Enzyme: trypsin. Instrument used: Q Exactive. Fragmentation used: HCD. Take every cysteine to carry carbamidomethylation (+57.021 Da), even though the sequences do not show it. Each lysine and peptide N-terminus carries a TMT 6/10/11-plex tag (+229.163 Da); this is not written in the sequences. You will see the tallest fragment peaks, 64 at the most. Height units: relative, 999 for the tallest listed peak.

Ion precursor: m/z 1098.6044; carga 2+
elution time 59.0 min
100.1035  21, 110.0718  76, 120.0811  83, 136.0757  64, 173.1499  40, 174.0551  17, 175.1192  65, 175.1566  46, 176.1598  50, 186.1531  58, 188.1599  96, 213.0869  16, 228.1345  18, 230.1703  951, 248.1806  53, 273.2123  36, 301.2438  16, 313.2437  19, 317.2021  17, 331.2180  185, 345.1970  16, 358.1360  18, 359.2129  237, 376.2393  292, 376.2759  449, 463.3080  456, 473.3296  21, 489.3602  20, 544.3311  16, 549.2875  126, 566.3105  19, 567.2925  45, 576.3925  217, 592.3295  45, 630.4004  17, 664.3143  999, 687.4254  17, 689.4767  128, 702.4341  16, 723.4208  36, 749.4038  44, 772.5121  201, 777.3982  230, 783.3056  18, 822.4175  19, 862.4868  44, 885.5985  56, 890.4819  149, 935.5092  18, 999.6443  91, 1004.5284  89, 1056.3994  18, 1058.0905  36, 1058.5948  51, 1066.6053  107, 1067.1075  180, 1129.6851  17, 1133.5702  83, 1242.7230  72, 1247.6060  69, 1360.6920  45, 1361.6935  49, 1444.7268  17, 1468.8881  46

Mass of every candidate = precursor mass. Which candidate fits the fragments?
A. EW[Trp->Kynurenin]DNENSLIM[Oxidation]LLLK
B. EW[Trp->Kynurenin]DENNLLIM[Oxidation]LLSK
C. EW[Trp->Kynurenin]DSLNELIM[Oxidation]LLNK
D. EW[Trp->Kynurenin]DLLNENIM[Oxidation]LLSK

EW[Trp->Kynurenin]DLLNENIM[Oxidation]LLSK, listed as D. b and y ions matched to peaks: 5 for A, 10 for B, 5 for C and 13 for D.

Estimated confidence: 90%
Ions assigned:
  376.28 y(1)
  463.31 y(2)
  576.39 y(3)
  689.48 y(4)
  359.21 b(1)
  549.29 b(2)
  664.31 b(3)
  777.40 b(4)
  890.48 b(5)
  1004.53 b(6)
  1133.57 b(7)
  1247.61 b(8)
  1360.69 b(9)
  772.51 y(5)-CH4SO
  885.60 y(6)-CH4SO
  999.64 y(7)-CH4SO
  1242.72 y(9)-CH4SO
  1468.89 y(11)-CH4SO
  331.22 a(1)
  749.40 a(4)
  862.49 a(5)
  1066.61 precursor-CH4SO^2+
  228.13 internal-LN
  358.14 internal-NEN
  230.17 cleaved tag
  1067.11 precursor-CH4SO^2+ isotope
  1361.69 b(9) isotope